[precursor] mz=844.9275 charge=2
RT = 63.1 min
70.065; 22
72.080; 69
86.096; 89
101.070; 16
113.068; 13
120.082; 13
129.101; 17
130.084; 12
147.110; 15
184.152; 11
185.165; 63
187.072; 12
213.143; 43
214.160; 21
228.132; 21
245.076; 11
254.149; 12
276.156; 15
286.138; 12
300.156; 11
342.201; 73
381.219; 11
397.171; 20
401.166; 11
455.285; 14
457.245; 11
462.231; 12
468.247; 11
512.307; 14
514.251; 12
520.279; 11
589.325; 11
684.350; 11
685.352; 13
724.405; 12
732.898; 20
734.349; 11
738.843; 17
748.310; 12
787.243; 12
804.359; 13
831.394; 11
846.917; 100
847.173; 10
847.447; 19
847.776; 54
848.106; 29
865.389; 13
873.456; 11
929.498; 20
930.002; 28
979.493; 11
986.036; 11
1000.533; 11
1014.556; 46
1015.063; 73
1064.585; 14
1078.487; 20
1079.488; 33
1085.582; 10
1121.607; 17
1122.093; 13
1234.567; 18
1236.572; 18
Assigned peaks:
- y(2), 276.156
- y(3), 462.231
- y(8), 1078.487
- y(10), 1234.567
- y(12)++, 738.843
- b(3), 342.201
- b(4), 455.285
- b(5), 512.307
- y(1)-H2O, 129.101
- y(1)-NH3, 130.084
- a(2), 185.165
- int ELG, 300.156
- imm(V), 72.080
- imm(L/I), 86.096
Best hit: LVELGVSDWDIWEK
Match confidence: near certain
Modified residues: none | Calculated monoisotopic mass: 1687.8457 Da | Intensity explained: 31% | Cleavages seen: 7 of 13 | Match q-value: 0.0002 | From protein: (S)-ureidoglycine aminohydrolase cupin domain-containing protein (MEALZ_3944, G4T0J6) | Location: 15-28 | Organism: Methylotuvimicrobium alcaliphilum | Precursor neutral mass: 1687.840 Da

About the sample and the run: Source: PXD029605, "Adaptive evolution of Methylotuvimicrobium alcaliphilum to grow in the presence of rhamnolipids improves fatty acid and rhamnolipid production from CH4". Sample source (organism): Methylotuvimicrobium alcaliphilum 20Z. Batch cultures in 10 ml Pi medium (3% NaCl) under methane:air at 30°C; cells harvested at 24 and 48 h, stored at −80°C; whole-proteome digestion and LC-MS/MS per published protocol; label-free NSAF quantification. Recorded for this sample: material: cells; medium: Pi medium with methane. Digestion enzyme: trypsin. Analysis was carried out on 6550 iFunnel Q-TOF LC/MS.